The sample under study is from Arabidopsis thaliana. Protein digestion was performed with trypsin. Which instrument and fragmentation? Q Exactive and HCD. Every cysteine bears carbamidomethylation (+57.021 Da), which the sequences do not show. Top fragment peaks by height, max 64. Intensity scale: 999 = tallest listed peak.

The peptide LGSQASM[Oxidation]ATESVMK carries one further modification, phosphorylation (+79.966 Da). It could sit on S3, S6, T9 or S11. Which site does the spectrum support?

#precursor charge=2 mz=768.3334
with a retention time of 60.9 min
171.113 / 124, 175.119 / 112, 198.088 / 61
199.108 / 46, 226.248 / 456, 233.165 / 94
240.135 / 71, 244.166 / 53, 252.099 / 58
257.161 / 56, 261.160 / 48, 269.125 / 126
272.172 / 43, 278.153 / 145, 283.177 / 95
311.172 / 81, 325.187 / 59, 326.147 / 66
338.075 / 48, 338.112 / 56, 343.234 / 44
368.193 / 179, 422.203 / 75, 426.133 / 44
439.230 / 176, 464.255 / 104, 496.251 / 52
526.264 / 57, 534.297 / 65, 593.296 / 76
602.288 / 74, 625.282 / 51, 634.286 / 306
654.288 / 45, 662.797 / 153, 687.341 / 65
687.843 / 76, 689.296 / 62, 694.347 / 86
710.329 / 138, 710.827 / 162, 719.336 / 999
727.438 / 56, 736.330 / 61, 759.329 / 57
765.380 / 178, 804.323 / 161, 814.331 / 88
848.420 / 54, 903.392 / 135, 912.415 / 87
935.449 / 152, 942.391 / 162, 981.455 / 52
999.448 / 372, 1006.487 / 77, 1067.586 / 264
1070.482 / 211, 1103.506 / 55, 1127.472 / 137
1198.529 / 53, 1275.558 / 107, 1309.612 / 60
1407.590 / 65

S3, not S6, is consistent with b3 at 338.112, y9 at 999.448 and y10 at 1070.482. What is seen for y7 at 765.380, y9 at 999.448 and y10 at 1070.482 fits S3 and does not fit T9. The ions y7 at 765.380, y9 at 999.448 and y10 at 1070.482 fit S3 and not S11. S3 is the modified position, so the peptide reads LGS[Phospho]QASM[Oxidation]ATESVMK.

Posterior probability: 90%
Assignments: b2 171.113 | b3-H3PO4 240.135 | y2 278.153 | b3 338.112 | b4-H3PO4 368.193 | b5-H3PO4 439.230 | y4 464.255 | b6-H3PO4 526.264 | y5 593.296 | y12-H3PO4++ 634.286 | y13-H3PO4++ 662.797 | y6 694.347 | parent-H3PO4++ 719.336 | parent-CH4SO++ 736.330 | parent-H2O++ 759.329 | y7 765.380 | y8-CH4SO 848.420 | y8 912.415 | y9-CH4SO 935.449 | y9 999.448 | y10-CH4SO 1006.487 | y10 1070.482 | y11 1198.529